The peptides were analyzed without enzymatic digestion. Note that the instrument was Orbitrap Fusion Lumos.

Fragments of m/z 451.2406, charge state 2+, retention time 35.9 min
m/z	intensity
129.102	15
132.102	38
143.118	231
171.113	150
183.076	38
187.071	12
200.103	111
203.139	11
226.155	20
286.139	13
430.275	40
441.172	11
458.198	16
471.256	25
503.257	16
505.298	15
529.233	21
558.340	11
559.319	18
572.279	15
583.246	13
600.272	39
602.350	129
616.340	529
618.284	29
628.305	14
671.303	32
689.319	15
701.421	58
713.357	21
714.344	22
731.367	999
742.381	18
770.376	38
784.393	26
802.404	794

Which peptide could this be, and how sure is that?
VADGERAAL, 0.99

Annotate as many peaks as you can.
y7 731.37 | y8 802.40 | y6 616.34 | a2 143.12 | b2 171.11 | y4 430.28 | b8 770.38 | y1 132.10 | y8-H2O 784.39 | y7-NH3 714.34 | y7-H2O 713.36 | y5 559.32 | a8 742.38 | int DGER 458.20 | b6 628.31 | b3 286.14 | int AD 187.07 | y2 203.14